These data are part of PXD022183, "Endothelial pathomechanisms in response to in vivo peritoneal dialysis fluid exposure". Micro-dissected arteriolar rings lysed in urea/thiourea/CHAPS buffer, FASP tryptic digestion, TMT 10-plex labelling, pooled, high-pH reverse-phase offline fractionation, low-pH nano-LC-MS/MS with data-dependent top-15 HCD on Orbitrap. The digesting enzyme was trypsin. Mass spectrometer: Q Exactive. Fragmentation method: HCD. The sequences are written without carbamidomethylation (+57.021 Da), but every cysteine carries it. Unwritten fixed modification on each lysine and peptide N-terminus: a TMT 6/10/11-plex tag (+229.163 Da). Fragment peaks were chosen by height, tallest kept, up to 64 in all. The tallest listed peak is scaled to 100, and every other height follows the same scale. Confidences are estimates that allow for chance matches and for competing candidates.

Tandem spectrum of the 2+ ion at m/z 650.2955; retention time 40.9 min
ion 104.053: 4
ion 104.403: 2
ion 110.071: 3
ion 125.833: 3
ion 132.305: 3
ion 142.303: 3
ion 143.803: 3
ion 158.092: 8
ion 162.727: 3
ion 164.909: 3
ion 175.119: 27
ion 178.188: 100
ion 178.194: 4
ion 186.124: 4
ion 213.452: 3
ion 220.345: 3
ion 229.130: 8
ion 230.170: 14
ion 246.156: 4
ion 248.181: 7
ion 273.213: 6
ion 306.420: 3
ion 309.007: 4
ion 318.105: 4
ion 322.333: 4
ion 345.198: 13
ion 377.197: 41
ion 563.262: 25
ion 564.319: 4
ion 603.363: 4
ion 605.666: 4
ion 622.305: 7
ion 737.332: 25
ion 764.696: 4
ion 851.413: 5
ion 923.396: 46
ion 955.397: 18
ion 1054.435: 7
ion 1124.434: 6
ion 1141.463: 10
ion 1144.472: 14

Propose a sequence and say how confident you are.
DYNDADMAR
Chance of being right: 99%

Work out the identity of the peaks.
104.053 immonium M; 158.092 y1-NH3; 175.119 y1; 229.130 y2-NH3; 230.170 intact tag; 246.156 y2; 345.198 b1; 377.197 y3; 563.262 y5; 622.305 b3; 737.332 b4; 923.396 b6; 955.397 y8; 1054.435 b7

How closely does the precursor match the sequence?
Expected m/z 650.2955; deviation 0.0 ppm.

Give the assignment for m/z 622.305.
The peak at m/z 622.305 belongs to b3, i.e. the first 3 residues (DYN), charge 1+.